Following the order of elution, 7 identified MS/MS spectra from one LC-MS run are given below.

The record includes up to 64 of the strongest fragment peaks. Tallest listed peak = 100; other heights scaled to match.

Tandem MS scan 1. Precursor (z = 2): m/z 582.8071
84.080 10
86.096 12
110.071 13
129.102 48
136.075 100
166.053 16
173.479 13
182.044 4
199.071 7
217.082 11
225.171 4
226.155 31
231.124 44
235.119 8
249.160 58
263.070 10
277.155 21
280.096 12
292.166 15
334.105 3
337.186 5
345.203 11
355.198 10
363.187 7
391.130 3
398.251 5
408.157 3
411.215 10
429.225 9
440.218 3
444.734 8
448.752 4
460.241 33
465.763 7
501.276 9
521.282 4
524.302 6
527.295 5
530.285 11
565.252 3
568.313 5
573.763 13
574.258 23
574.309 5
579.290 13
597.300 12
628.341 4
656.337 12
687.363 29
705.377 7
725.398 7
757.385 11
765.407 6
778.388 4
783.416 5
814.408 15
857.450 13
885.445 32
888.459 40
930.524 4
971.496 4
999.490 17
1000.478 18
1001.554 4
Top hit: YLYKHPKES (99%)
Annotated peaks:
84.080 10 imm. K-NH3
86.096 12 imm. L/I
110.071 13 imm. H
129.102 48 unknown
136.075 100 imm. Y
166.053 16 unknown
173.479 13 unknown
182.044 4 unknown
199.071 7 unknown
217.082 11 y2-H2O
225.171 4 unknown
226.155 31 int(PK)
231.124 44 unknown
235.119 8 int(HP)
249.160 58 a2
263.070 10 unknown
277.155 21 b2
280.096 12 unknown
292.166 15 int(YK)
334.105 3 unknown
337.186 5 int(PKE-H2O)
345.203 11 unknown
355.198 10 int(PKE)
363.187 7 y3
391.130 3 unknown
398.251 5 unknown
408.157 3 unknown
411.215 10 unknown
429.225 9 int(YKH)
440.218 3 b3
444.734 8 y7^2
448.752 4 unknown
460.241 33 y4
465.763 7 b7^2
501.276 9 y8^2
521.282 4 b8-H2O^2
524.302 6 unknown
527.295 5 unknown
530.285 11 b8^2
565.252 3 unknown
568.313 5 b4
573.763 13 unknown
574.258 23 unknown
574.309 5 unknown
579.290 13 y5-H2O
597.300 12 y5
628.341 4 unknown
656.337 12 unknown
687.363 29 b5-H2O
705.377 7 b5
725.398 7 y6
757.385 11 unknown
765.407 6 unknown
778.388 4 unknown
783.416 5 unknown
814.408 15 unknown
857.450 13 unknown
885.445 32 unknown
888.459 40 y7
930.524 4 b7
971.496 4 unknown
999.490 17 unknown
1000.478 18 unknown
1001.554 4 unknown

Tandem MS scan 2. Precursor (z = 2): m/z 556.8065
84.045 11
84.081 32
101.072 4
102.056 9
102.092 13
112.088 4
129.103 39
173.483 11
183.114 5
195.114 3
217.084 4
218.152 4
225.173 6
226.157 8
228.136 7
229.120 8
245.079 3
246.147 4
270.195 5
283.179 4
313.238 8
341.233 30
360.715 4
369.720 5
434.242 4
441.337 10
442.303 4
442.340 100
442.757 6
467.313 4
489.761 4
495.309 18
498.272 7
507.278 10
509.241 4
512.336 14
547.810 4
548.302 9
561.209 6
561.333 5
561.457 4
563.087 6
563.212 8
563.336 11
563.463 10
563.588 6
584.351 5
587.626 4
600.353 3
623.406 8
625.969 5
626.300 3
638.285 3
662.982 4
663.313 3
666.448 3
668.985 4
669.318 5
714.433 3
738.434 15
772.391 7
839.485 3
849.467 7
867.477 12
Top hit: RLAPGKDEQV (99%)
Annotated peaks:
84.045 11 imm. E-H2O
84.081 32 imm. K-NH3
101.072 4 imm. Q
102.056 9 imm. E
102.092 13 unknown
112.088 4 imm. R-NH3
129.103 39 unknown
173.483 11 unknown
183.114 5 unknown
195.114 3 unknown
217.084 4 unknown
218.152 4 unknown
225.173 6 unknown
226.157 8 unknown
228.136 7 y2-H2O
229.120 8 y2-NH3
245.079 3 unknown
246.147 4 y2
270.195 5 b2
283.179 4 int(PGK)
313.238 8 a3
341.233 30 b3
360.715 4 b7-H2O^2
369.720 5 b7^2
434.242 4 b8^2
441.337 10 unknown
442.303 4 unknown
442.340 100 unknown
442.757 6 unknown
467.313 4 a5
489.761 4 b9-NH3^2
495.309 18 b5
498.272 7 b9^2
507.278 10 unknown
509.241 4 unknown
512.336 14 unknown
547.810 4 prec-H2O^2
548.302 9 prec-NH3^2
561.209 6 unknown
561.333 5 unknown
561.457 4 unknown
563.087 6 unknown
563.212 8 unknown
563.336 11 unknown
563.463 10 unknown
563.588 6 unknown
584.351 5 unknown
587.626 4 unknown
600.353 3 unknown
623.406 8 b6
625.969 5 unknown
626.300 3 unknown
638.285 3 unknown
662.982 4 unknown
663.313 3 unknown
666.448 3 unknown
668.985 4 unknown
669.318 5 unknown
714.433 3 unknown
738.434 15 b7
772.391 7 y7
839.485 3 a8
849.467 7 b8-H2O
867.477 12 b8

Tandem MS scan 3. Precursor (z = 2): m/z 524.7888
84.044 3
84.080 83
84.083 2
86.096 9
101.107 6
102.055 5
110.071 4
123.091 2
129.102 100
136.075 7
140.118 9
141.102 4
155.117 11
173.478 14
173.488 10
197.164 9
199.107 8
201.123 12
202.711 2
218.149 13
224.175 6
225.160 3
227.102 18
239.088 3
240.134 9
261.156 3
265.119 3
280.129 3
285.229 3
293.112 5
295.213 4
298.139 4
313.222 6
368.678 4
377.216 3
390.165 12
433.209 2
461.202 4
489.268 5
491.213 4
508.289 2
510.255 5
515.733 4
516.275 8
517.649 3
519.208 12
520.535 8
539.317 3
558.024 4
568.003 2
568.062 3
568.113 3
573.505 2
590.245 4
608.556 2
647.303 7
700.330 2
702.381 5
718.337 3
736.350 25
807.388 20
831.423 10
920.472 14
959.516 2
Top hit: KLAPEYEKA (99%)
Annotated peaks:
84.044 3 imm. E-H2O
84.080 83 imm. K-NH3
84.083 2 unknown
86.096 9 imm. L/I
101.107 6 a1
102.055 5 imm. E
110.071 4 unknown
123.091 2 unknown
129.102 100 unknown
136.075 7 imm. Y
140.118 9 unknown
141.102 4 unknown
155.117 11 unknown
173.478 14 unknown
173.488 10 unknown
197.164 9 unknown
199.107 8 unknown
201.123 12 y2-NH3
202.711 2 unknown
218.149 13 y2
224.175 6 b2-H2O
225.160 3 b2-NH3
227.102 18 unknown
239.088 3 unknown
240.134 9 unknown
261.156 3 b5-H2O^2
265.119 3 unknown
280.129 3 int(APE-H2O)
285.229 3 a3
293.112 5 unknown
295.213 4 b3-H2O
298.139 4 int(APE)
313.222 6 b3
368.678 4 y6^2
377.216 3 unknown
390.165 12 int(PEY)
433.209 2 unknown
461.202 4 int(APEY)
489.268 5 unknown
491.213 4 unknown
508.289 2 unknown
510.255 5 y4
515.733 4 unknown
516.275 8 prec-NH3^2
517.649 3 unknown
519.208 12 int(PEYE)
520.535 8 unknown
539.317 3 b5
558.024 4 unknown
568.003 2 unknown
568.062 3 unknown
568.113 3 unknown
573.505 2 unknown
590.245 4 unknown
608.556 2 unknown
647.303 7 int(PEYEK)
700.330 2 unknown
702.381 5 b6
718.337 3 y6-H2O
736.350 25 y6
807.388 20 y7
831.423 10 b7
920.472 14 y8
959.516 2 b8

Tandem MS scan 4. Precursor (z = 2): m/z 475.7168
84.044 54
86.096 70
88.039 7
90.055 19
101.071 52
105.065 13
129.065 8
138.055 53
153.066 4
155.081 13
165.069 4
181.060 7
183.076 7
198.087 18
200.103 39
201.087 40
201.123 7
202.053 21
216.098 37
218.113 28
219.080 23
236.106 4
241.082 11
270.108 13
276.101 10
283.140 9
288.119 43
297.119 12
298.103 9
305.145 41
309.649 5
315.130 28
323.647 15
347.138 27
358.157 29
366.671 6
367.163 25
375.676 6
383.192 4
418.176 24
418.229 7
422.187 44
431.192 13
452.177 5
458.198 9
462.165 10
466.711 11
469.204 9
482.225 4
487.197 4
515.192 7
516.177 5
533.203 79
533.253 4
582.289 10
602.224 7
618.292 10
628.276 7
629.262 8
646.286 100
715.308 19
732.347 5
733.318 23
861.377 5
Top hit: AM[Oxidation]QADISQA (99%)
Annotated peaks:
84.044 54 imm. Q-NH3
86.096 70 imm. L/I
88.039 7 imm. D
90.055 19 y1
101.071 52 imm. Q
105.065 13 unknown
129.065 8 unknown
138.055 53 unknown
153.066 4 unknown
155.081 13 b2-CH4SO
165.069 4 unknown
181.060 7 unknown
183.076 7 unknown
198.087 18 int(SQ-H2O)
200.103 39 y2-H2O
201.087 40 y2-NH3
201.123 7 int(IS)
202.053 21 unknown
216.098 37 int(SQ)
218.113 28 y2
219.080 23 b2
236.106 4 unknown
241.082 11 unknown
270.108 13 unknown
276.101 10 int(M[Oxidation]Q)
283.140 9 b3-CH4SO
288.119 43 y3-NH3
297.119 12 unknown
298.103 9 unknown
305.145 41 y3
309.649 5 unknown
315.130 28 int(QAD)
323.647 15 unknown
347.138 27 b3
358.157 29 unknown
366.671 6 unknown
367.163 25 unknown
375.676 6 unknown
383.192 4 unknown
418.176 24 b4
418.229 7 y4
422.187 44 unknown
431.192 13 unknown
452.177 5 unknown
458.198 9 unknown
462.165 10 int(M[Oxidation]QAD)
466.711 11 prec-H2O^2
469.204 9 b5-CH4SO
482.225 4 unknown
487.197 4 unknown
515.192 7 b5-H2O
516.177 5 b5-NH3
533.203 79 b5
533.253 4 y5
582.289 10 b6-CH4SO
602.224 7 unknown
618.292 10 a6
628.276 7 b6-H2O
629.262 8 b6-NH3
646.286 100 b6
715.308 19 b7-H2O
732.347 5 y7
733.318 23 b7
861.377 5 b8

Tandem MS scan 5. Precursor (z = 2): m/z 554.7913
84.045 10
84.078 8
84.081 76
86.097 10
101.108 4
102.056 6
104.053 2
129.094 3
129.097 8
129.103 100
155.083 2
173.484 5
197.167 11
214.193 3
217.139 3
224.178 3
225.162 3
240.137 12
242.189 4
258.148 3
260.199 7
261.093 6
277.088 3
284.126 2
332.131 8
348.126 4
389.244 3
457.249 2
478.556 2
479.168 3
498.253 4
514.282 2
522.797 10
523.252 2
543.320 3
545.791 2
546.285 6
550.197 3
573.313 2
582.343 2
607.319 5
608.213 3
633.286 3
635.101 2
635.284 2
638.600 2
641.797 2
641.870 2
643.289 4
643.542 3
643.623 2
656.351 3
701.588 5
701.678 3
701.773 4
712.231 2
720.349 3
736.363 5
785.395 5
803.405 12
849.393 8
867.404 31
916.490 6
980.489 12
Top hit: KIMEAM[Oxidation]EKL (99%)
Annotated peaks:
84.045 10 imm. E-H2O
84.078 8 unknown
84.081 76 imm. K-NH3
86.097 10 imm. L/I
101.108 4 a1
102.056 6 imm. E
104.053 2 imm. M
129.094 3 unknown
129.097 8 unknown
129.103 100 unknown
155.083 2 unknown
173.484 5 unknown
197.167 11 unknown
214.193 3 a2
217.139 3 unknown
224.178 3 b2-H2O
225.162 3 b2-NH3
240.137 12 unknown
242.189 4 b2
258.148 3 unknown
260.199 7 y2
261.093 6 unknown
277.088 3 unknown
284.126 2 unknown
332.131 8 int(MEA)
348.126 4 int(EAM[Oxidation])
389.244 3 y3
457.249 2 unknown
478.556 2 unknown
479.168 3 int(MEAM[Oxidation])
498.253 4 unknown
514.282 2 unknown
522.797 10 prec-CH4SO^2
523.252 2 unknown
543.320 3 y5-CH4SO
545.791 2 prec-H2O^2
546.285 6 prec-NH3^2
550.197 3 unknown
573.313 2 b5
582.343 2 unknown
607.319 5 y5
608.213 3 unknown
633.286 3 unknown
635.101 2 unknown
635.284 2 unknown
638.600 2 unknown
641.797 2 unknown
641.870 2 unknown
643.289 4 unknown
643.542 3 unknown
643.623 2 unknown
656.351 3 b6-CH4SO
701.588 5 unknown
701.678 3 unknown
701.773 4 unknown
712.231 2 unknown
720.349 3 b6
736.363 5 y6
785.395 5 b7-CH4SO
803.405 12 y7-CH4SO
849.393 8 b7
867.404 31 y7
916.490 6 y8-CH4SO
980.489 12 y8

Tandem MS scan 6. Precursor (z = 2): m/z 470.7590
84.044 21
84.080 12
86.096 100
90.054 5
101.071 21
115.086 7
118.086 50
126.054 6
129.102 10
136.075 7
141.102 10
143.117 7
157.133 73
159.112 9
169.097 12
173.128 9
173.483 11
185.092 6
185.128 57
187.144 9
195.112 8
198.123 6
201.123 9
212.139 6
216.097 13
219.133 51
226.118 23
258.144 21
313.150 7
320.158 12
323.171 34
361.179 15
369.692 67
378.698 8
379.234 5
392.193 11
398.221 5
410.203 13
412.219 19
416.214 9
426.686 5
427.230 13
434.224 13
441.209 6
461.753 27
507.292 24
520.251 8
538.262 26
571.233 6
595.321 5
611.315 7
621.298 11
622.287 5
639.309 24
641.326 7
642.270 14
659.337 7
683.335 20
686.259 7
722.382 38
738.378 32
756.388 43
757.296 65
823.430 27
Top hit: IAPPQSQTV (99%)
Annotated peaks:
84.044 21 imm. Q-NH3
84.080 12 unknown
86.096 100 imm. L/I
90.054 5 unknown
101.071 21 imm. Q
115.086 7 unknown
118.086 50 y1
126.054 6 unknown
129.102 10 unknown
136.075 7 unknown
141.102 10 int(AP-CO)
143.117 7 unknown
157.133 73 a2
159.112 9 unknown
169.097 12 int(AP)
173.128 9 unknown
173.483 11 unknown
185.092 6 unknown
185.128 57 b2
187.144 9 unknown
195.112 8 int(PP)
198.123 6 int(PQ-CO)
201.123 9 y2-H2O
212.139 6 unknown
216.097 13 int(QS)
219.133 51 y2
226.118 23 int(PQ)
258.144 21 unknown
313.150 7 int(PQS)
320.158 12 unknown
323.171 34 int(PPQ)
361.179 15 unknown
369.692 67 unknown
378.698 8 unknown
379.234 5 b4
392.193 11 unknown
398.221 5 unknown
410.203 13 int(PPQS)
412.219 19 unknown
416.214 9 y4-H2O
426.686 5 unknown
427.230 13 unknown
434.224 13 y4
441.209 6 int(PQSQ)
461.753 27 prec-H2O^2
507.292 24 b5
520.251 8 unknown
538.262 26 int(PPQSQ)
571.233 6 unknown
595.321 5 unknown
611.315 7 unknown
621.298 11 unknown
622.287 5 unknown
639.309 24 int(PPQSQT)
641.326 7 y6-H2O
642.270 14 unknown
659.337 7 y6
683.335 20 unknown
686.259 7 unknown
722.382 38 b7
738.378 32 y7-H2O
756.388 43 y7
757.296 65 unknown
823.430 27 b8

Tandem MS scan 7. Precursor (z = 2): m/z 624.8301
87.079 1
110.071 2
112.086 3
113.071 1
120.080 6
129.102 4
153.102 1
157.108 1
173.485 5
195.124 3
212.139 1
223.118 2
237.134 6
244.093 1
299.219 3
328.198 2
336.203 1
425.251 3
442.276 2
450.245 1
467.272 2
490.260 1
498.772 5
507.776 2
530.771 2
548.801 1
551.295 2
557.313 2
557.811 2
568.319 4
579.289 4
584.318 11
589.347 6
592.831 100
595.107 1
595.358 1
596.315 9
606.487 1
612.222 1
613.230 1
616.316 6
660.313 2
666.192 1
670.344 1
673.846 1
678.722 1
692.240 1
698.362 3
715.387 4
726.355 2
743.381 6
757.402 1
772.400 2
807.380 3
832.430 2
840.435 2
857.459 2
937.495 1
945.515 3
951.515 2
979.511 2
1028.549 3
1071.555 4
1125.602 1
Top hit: RM[Oxidation]INEFPRVA (90%)
Annotated peaks:
87.079 1 unknown
110.071 2 unknown
112.086 3 imm. R-NH3
113.071 1 unknown
120.080 6 imm. F
129.102 4 unknown
153.102 1 unknown
157.108 1 unknown
173.485 5 unknown
195.124 3 unknown
212.139 1 unknown
223.118 2 unknown
237.134 6 unknown
244.093 1 unknown
299.219 3 unknown
328.198 2 y3-NH3
336.203 1 unknown
425.251 3 y4-NH3
442.276 2 y4
450.245 1 unknown
467.272 2 b4-CH4SO
490.260 1 unknown
498.772 5 unknown
507.776 2 unknown
530.771 2 b8^2
548.801 1 unknown
551.295 2 unknown
557.313 2 unknown
557.811 2 unknown
568.319 4 unknown
579.289 4 unknown
584.318 11 unknown
589.347 6 y5
592.831 100 prec-CH4SO^2
595.107 1 unknown
595.358 1 unknown
596.315 9 b5-CH4SO
606.487 1 unknown
612.222 1 unknown
613.230 1 unknown
616.316 6 prec-NH3^2
660.313 2 b5
666.192 1 unknown
670.344 1 unknown
673.846 1 unknown
678.722 1 unknown
692.240 1 unknown
698.362 3 unknown
715.387 4 unknown
726.355 2 unknown
743.381 6 b6-CH4SO
757.402 1 unknown
772.400 2 unknown
807.380 3 b6
832.430 2 y7
840.435 2 b7-CH4SO
857.459 2 unknown
937.495 1 unknown
945.515 3 y8
951.515 2 unknown
979.511 2 unknown
1028.549 3 y9-CH4SO
1071.555 4 unknown
1125.602 1 unknown

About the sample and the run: Biological source: Homo sapiens. The study characterises the HLA class I immunopeptidome of an Ewing sarcoma cell line expressing HLA-A*02:01 to find presented epitopes of the tumour-associated antigen LOXHD1. Cells were analysed before and after interferon gamma exposure, and the eluted peptides were fractionated into pools before LC-MS. Recorded for this sample: run type: fraction series; strain: SK-N-MC expressing HLA-A*02:01; material: cells; health: Ewing sarcoma; treatment: interferon gamma; dose: 100 IU/mL; time: 24 h; extract: HLA class I peptides (bb7.2 immunoprecipitation); fraction: 10. These peptides were analyzed without prior protease digestion. The mass spectrometer used was Orbitrap Fusion, with HCD as the fragmentation method.